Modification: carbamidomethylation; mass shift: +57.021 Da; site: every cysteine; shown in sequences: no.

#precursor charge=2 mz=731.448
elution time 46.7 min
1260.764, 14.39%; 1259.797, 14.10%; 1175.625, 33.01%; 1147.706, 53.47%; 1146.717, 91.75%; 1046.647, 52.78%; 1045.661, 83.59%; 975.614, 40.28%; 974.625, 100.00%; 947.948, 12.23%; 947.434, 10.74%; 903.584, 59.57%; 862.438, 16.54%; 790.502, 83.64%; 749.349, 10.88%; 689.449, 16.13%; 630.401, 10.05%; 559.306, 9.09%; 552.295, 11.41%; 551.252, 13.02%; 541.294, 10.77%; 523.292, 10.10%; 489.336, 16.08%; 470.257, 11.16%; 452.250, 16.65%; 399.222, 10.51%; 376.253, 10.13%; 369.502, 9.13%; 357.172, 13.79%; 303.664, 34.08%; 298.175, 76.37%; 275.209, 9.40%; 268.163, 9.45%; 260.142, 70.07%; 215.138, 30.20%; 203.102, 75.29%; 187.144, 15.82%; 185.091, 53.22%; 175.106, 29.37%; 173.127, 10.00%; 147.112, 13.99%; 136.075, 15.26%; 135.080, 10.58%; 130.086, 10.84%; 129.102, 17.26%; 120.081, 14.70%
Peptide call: TTLTAAITTVLTKK
Chance of being right: 0.99
PTMs: none | Elemental formula: C65H120N16O21 | Theoretical neutral mass: 1460.8814 Da | Share of listed intensity explained: 64% | Cleavages seen: 11 of 13 | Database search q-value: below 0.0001 | Residues whose order the peaks leave open: T9-V10
Peak identities: y1 +K 147.112, y2 +K 275.209, y3 +T 376.253, y4 +L 489.336, y6 +TV 689.449, y7 +T 790.502, y8 +I 903.584, y9 +A 974.625, y10 +A 1045.661, y11 +T 1146.717, y12 +L 1259.797, y12²⁺ 630.401, b2 +TT 203.102, b6 559.306, y1-H2O 129.102, y1-NH3 130.086, b2-H2O 185.091, b3-H2O 298.175, b4-H2O 399.222, b5-H2O 470.257, b6-H2O 541.294, a2 175.106, internal TL-CO 187.144, internal TL 215.138

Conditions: The sample was sourced from Burkholderia sp. H5.7(2011). Experimental condition: strain: SRS-46; genome: SAMN08567954; material: cells; treatment: untreated (no uranium); dose: 0 µM uranium; time: 1 day; medium: 4 M medium with 0.04% yeast extract. enzyme=trypsin. The instrument was Q Exactive.